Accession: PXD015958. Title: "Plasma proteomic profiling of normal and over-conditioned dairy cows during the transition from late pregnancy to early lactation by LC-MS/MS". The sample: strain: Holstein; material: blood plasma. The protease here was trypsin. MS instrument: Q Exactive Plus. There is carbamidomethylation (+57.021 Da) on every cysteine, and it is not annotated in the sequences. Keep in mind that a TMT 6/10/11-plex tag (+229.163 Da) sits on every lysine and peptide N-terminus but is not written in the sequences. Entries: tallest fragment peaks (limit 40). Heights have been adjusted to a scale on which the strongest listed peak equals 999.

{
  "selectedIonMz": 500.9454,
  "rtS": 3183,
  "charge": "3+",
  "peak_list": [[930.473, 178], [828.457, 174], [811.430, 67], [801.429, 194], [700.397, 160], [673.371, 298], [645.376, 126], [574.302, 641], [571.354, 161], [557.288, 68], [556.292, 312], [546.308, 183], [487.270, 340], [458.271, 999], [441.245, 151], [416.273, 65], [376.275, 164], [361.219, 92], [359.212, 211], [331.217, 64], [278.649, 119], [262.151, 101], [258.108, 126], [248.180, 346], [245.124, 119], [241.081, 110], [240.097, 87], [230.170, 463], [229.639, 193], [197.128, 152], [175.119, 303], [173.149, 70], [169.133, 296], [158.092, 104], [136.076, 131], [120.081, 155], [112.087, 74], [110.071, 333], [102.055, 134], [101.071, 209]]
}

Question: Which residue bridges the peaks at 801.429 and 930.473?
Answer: The residue matching the gap of 129.044 is glutamate (E), residue mass 129.043.

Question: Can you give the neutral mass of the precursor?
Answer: First m/z − 1.00728, then × 3: 1499.814 Da.

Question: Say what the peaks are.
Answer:
y1 175.119
y2 262.151
y3 361.219
y4 458.271
y4(2+) 229.639
y5 571.354
y6 700.397
y7 828.457
b1 359.212
b2 487.270
b3 574.302
b4 673.371
b5 801.429
b6 930.473
y1-NH3 158.092
y2-NH3 245.124
y4-NH3 441.245
y7-NH3 811.430
b3-H2O 556.292
a1 331.217
a3 546.308
a4 645.376
int(PV-CO) 169.133
int(PV) 197.128
int(QE-H2O) 240.097
int(QE) 258.108
imm(Q) 101.071
imm(E) 102.055
imm(R-NH3) 112.087
cleaved tag 230.170

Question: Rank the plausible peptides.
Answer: EQSVQEIPVSR
Est. probability: 99%

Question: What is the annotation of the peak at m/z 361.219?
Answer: You are looking at y3 at m/z 361.219, which corresponds to the last 3 residues (VSR), charge 1+.

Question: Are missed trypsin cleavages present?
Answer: None present.

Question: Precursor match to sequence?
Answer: The error is -0.2 ppm, given a calculated m/z of 500.9455.